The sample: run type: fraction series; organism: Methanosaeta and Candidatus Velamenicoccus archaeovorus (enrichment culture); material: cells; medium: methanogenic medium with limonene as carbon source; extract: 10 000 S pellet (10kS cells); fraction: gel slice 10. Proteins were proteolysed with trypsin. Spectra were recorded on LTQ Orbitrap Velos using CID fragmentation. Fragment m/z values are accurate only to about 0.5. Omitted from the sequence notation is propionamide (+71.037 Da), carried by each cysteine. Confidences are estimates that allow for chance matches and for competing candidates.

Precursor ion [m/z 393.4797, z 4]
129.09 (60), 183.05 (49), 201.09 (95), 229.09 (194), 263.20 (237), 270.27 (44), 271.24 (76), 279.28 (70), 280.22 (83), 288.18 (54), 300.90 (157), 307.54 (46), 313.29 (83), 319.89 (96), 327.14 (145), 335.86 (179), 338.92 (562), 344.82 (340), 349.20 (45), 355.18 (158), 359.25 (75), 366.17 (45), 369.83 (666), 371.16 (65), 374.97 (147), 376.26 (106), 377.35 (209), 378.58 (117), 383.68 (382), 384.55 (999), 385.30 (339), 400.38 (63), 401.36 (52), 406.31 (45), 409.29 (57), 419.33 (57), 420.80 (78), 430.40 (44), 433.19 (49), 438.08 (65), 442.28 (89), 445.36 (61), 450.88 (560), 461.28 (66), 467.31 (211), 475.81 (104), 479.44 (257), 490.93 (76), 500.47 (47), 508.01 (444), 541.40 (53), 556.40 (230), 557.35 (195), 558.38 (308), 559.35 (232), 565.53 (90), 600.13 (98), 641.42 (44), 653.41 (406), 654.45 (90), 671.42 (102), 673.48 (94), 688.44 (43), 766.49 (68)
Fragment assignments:
- 279.28: b5(2+)
- 280.22: y4(2+)
- 327.14: a3 or b7-H2O(2+)
- 338.92: y9(3+)
- 344.82: y5(2+)
- 355.18: b3
- 377.35: y10(3+)
- 442.28: b4 or b9(2+)
- 450.88: y7(2+)
- 475.81: b13(3+) or y13-H2O(3+)
- 479.44: y8(2+)
- 508.01: y9(2+)
- 541.40: y4-H2O
- 565.53: y10(2+)
- 671.42: b7
- 688.44: y5
- 766.49: b8-H2O
Peptide call: KLLSDGGLVEHFKK
P(correct): 0.99
Mods: none | Formula: C72H119N19O20 | Calculated monoisotopic mass: 1569.8879 Da | Precursor mass error: +1.2 ppm | Backbone bonds with an ion: 7 of 13 | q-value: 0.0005